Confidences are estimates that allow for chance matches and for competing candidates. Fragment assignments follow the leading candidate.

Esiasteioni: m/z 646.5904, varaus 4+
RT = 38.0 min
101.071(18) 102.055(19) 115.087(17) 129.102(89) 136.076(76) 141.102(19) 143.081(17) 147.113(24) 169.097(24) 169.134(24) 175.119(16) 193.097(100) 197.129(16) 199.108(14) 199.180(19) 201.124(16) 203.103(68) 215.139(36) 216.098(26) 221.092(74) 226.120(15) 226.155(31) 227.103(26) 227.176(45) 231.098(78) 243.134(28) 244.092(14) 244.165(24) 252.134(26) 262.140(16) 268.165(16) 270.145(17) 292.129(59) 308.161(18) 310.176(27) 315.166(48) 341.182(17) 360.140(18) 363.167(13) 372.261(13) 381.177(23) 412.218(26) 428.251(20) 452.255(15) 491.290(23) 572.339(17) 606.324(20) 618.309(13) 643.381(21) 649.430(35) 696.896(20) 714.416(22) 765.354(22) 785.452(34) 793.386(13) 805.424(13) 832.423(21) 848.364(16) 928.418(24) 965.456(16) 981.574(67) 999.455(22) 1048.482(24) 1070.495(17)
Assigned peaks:
ion	m/z
Imm-E	102.055
y1-H2O	129.102
y1	147.113
a2	203.103
y2-H2O	226.155
b2	231.098
y2	244.165
int. PGP	252.134
int. APV	268.165
int. PAT	270.145
int. ATAA	315.166
int. PATA	341.182
b3	360.140
y3	372.261
int. PEPG	381.177
int. PATAA	412.218
y10++	491.290
y5	572.339
int. PKPEPG	606.324
y6	643.381
y15++	696.896
y7	714.416
y8	785.452
b9	965.456
y10	981.574
What it could be:
1. TEEPKPEPGPEPATAAPVAAAAEKPK (confidence 0.90)
Precursor mass error: +3.7 ppm | Bond coverage: 12 of 25 | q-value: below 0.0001 | Protein match: JIL-1 anchoring and stabilizing protein, isoform A (Jasper, Q9VAA9) | Position in protein: 117-142

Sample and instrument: The sample originates from Drosophila melanogaster. The protease used was trypsin. Fragmentation: HCD; instrument: Q Exactive.